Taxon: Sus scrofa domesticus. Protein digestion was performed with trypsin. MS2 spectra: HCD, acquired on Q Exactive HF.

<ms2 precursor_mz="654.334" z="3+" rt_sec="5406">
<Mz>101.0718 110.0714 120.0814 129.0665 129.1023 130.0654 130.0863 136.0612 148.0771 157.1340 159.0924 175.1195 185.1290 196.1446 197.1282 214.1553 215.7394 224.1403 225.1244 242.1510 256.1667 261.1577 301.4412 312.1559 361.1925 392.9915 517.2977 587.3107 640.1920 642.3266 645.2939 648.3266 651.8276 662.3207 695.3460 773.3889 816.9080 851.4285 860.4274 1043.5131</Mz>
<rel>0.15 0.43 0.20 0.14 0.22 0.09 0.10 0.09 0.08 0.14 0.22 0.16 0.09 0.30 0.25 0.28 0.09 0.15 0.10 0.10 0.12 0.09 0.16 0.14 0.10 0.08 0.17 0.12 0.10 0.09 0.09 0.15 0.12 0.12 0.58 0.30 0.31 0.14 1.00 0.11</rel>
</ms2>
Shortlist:
1) QLSSGVSEIQQTADRWR 99%
Calculated mass: 1959.9763 Da | Bonds covered: 9 of 16 | Precursor neutral mass: 1959.980 Da | Residues whose order the peaks leave open: Q1-L2, G5-V6, I9-D14
Identified fragments: 101.0718 (a1), 159.0924 (immonium W), 175.1195 (y1), 214.1553 (a2), 224.1403 (b2-18), 225.1244 (b2-17), 242.1510 (b2), 312.1559 (b3-17), 361.1925 (y2), 517.2977 (y3), 587.3107 (y9^2), 648.3266 (p-18^3), 651.8276 (y10^2), 695.3460 (y11^2), 773.3889 (y13^2), 816.9080 (y14^2), 851.4285 (y15-18^2), 860.4274 (y15^2), 1043.5131 (y8-17)